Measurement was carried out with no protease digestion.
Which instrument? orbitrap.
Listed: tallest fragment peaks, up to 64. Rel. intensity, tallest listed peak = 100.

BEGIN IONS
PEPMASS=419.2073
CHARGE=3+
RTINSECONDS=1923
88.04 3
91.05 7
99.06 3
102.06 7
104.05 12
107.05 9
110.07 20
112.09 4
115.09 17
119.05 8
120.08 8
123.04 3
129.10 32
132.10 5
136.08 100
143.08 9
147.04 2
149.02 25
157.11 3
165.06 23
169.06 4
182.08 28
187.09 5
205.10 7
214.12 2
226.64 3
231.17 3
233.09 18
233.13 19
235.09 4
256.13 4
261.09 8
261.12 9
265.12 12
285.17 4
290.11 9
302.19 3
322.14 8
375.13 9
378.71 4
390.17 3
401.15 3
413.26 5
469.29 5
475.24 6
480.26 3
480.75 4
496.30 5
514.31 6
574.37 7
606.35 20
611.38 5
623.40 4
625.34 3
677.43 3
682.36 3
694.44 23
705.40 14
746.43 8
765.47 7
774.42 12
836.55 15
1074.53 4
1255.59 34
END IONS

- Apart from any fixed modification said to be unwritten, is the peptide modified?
  None to report.

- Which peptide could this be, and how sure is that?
  RQKTPYEGNY
P(correct): 99%

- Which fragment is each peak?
  182.08 y1
285.17 b2
413.26 b3
514.31 b4
774.42 b6
480.75 b8^2+
1074.53 b9
496.30 b4-H2O
378.71 b6-H2O^2+
746.43 a6
390.17 internal-PYE
102.06 E immonium
112.09 R-NH3 immonium
136.08 Y immonium
Further peaks fit a co-eluting peptide: AAAVRHVL (2+), giving y1 132.10, b2 143.08, b3 214.12, y2 231.17, b5 469.29, b6 606.35, y5 623.40, y6 694.44, y7 765.47